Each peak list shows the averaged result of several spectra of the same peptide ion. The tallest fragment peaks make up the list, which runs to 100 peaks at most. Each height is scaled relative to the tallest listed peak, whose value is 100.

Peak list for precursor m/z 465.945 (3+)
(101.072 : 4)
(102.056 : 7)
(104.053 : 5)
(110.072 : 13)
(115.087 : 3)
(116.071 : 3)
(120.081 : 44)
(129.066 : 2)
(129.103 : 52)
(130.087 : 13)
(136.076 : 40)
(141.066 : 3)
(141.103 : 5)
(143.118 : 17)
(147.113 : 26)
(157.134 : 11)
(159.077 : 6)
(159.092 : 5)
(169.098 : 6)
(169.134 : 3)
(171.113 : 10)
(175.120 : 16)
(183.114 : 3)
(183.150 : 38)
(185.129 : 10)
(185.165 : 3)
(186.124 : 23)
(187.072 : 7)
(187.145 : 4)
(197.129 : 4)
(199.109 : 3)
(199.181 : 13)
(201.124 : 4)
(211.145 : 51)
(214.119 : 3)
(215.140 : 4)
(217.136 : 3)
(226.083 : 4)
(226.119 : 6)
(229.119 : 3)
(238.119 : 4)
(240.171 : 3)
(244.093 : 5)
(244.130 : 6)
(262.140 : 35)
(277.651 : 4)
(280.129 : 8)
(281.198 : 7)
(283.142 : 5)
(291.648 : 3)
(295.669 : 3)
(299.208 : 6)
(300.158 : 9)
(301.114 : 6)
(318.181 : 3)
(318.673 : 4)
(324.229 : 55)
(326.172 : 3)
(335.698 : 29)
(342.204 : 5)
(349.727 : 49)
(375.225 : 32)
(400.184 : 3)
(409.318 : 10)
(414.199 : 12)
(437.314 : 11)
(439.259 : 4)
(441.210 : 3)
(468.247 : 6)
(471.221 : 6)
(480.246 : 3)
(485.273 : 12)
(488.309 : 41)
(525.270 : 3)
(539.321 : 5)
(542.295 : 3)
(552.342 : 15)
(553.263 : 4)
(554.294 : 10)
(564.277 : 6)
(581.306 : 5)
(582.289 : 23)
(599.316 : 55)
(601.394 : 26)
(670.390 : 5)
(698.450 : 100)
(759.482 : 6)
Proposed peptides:
1. GKLGENVPLLIDK (confidence 99%)
Matched intensity: 71%
Protein's organism: Escherichia coli
Order not fixed by the main ion series: G1-K2, G4-E5
Assigned peaks:
102.056 → immonium E
129.103 → y1-H2O
130.087 → y1-NH3
141.103 → b3-H2O++
143.118 → int. LG-CO
147.113 → y1
159.077 → int. GE-CO
169.098 → b2-NH3
169.134 → int. VP-CO
171.113 → int. LG
183.150 → int. PL-CO
186.124 → b2
187.072 → int. GE
197.129 → int. VP
201.124 → int. ID-CO
211.145 → int. PL
214.119 → int. NV
226.083 → int. EN-H2O
229.119 → int. ID
244.093 → int. EN
244.130 → y2-H2O
262.140 → y2
281.198 → b3-H2O
291.648 → b6-NH3++
299.208 → b3
300.158 → b6++
301.114 → int. GEN
324.229 → int. PLL
342.204 → int. LID
349.727 → y6++
375.225 → y3
400.184 → int. GENV
414.199 → int. LGEN
437.314 → int. PLLI
468.247 → b5-NH3
485.273 → b5
488.309 → y4
552.342 → int. PLLID
581.306 → b6-H2O
582.289 → b6-NH3
599.316 → b6
601.394 → y5
698.450 → y6

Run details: Sample organism: Escherichia coli. Fragmentation | HCD.